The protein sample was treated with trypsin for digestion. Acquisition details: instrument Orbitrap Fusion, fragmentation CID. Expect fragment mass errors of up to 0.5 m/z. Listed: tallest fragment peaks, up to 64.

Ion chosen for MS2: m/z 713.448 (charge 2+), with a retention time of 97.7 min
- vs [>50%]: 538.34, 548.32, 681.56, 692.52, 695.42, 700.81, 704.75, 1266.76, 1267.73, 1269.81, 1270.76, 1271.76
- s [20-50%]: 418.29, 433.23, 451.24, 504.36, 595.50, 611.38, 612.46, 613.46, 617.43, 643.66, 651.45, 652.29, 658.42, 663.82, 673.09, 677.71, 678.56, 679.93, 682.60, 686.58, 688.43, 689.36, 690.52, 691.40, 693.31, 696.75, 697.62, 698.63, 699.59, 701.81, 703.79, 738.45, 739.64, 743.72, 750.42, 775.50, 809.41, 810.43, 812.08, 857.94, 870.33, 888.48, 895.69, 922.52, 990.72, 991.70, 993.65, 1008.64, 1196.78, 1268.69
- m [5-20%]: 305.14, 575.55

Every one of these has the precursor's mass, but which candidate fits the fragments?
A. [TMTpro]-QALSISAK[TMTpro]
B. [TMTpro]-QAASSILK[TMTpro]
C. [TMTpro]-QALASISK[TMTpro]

Candidate C. Matching the b and y ions to the spectrum gives 8 for A, 7 for B and 13 for C.

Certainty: very strong, 99%
Peak identities: 451.24 [y1] | 538.34 [y2] | 651.45 [y3] | 738.45 [y4] | 809.41 [y5] | 922.52 [y6] | 993.65 [y7] | 433.23 [b1] | 504.36 [b2] | 617.43 [b3] | 688.43 [b4] | 775.50 [b5] | 888.48 [b6] | 704.75 [p-H2O++] | 689.36 [b4 M+1] | 739.64 [y4 M+1] | 810.43 [y5 M+1]